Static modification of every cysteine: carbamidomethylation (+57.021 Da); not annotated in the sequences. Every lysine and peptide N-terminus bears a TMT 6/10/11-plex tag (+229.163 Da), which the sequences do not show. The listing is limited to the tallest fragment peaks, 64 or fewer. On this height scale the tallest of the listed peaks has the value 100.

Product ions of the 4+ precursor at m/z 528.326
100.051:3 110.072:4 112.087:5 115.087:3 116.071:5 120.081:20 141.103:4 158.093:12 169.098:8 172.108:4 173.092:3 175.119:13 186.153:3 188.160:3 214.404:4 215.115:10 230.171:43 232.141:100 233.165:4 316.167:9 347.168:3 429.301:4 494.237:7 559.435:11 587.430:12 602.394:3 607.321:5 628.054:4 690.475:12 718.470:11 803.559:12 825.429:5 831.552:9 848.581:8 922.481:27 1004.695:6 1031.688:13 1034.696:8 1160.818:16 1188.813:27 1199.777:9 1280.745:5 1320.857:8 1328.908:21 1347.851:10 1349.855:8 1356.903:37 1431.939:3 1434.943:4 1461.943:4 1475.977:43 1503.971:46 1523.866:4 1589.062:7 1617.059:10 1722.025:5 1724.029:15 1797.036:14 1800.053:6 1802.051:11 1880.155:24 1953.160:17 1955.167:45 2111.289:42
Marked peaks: 175.119 y1, 232.141 y2, 347.168 y3, 494.237 y4, 607.321 y5, 825.429 y7, 922.481 y8, 1523.866 y11, 587.430 b1, 718.470 b2, 831.552 b3, 1188.813 b4, 1356.903 b6, 1503.971 b7, 1617.059 b8, 158.093 y1-NH3, 215.115 y2-NH3, 559.435 a1, 690.475 a2, 803.559 a3, 1160.818 a4, 1328.908 a6, 1475.977 a7, 1589.062 a8, 141.103 internal-PA-CO, 169.098 internal-PA, 316.167 internal-PAF, 602.394 internal-MLK, 112.087 R-NH3 immonium, 120.081 F immonium, 230.171 cleaved tag
Candidates, best first:
  KMLKPAFIFDGR - confident
Share of listed intensity explained: 64%
Cleavages seen: 11 of 11
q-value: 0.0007
Source protein: UDP-glucose 6-dehydrogenase (UGDH, O60701)
Stretches of unproven order: none

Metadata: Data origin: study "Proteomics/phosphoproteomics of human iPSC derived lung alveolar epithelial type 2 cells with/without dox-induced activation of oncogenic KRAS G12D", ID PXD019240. This sample is of Homo sapiens origin. Recorded for this sample: strain: iPSC line with NKX2-1 GFP and SFTPC tdTomato reporters; material: iPSC-derived alveolar epithelial type 2 cells; genotype: doxycycline-inducible KRAS G12D in AAVS1; extract: whole proteome; tmt mix: doxycycline vs vehicle. Protease: trypsin. The data come from Q Exactive HF-X. Charge deconvolution was applied to those fragments whose charge was readable.